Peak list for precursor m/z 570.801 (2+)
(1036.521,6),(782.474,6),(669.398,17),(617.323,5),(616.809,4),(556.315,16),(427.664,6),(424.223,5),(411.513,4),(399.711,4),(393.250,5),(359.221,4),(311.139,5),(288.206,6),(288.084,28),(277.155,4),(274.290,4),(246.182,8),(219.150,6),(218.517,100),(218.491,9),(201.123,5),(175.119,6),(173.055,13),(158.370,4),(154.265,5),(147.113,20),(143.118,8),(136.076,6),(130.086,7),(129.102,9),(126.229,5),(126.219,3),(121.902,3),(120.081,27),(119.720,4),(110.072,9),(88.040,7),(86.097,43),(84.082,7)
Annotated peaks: y_1 +K 147.113, y_2 +V 246.182, y_3 +F 393.250, y_4 +Y 556.315, y_5 +L 669.398, y_6 +L 782.474, b_2 +DG 173.055, b_3 +D 288.084, y_1-H2O 129.102, y_1-NH3 130.086, a_1 88.040, internal LY 277.155, internal YF 311.139, internal LYF 424.223, immonium K-NH3 84.082, immonium L/I 86.097, immonium F 120.081, immonium Y 136.076
Best hit: DGDALLYFVK
Posterior probability: 99%
Alternative assignments: none in contention
Modified residues: none; Chemical formula: C54H81N11O16; Intensity explained: 52%; Backbone bonds with an ion: 8 of 9; Source protein: Thioredoxin-related transmembrane protein 1 (Dmel\CG5554, A0A0B4LHC9); Protein's organism: Drosophila melanogaster; Observed mass: 1139.587 Da

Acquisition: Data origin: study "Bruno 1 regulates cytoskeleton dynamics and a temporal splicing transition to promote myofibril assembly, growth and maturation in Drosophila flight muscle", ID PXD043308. The material is from Drosophila melanogaster. Experimental condition: material: flight muscle. Proteins were proteolysed with trypsin. Data were collected with HCD fragmentation on Q Exactive HF.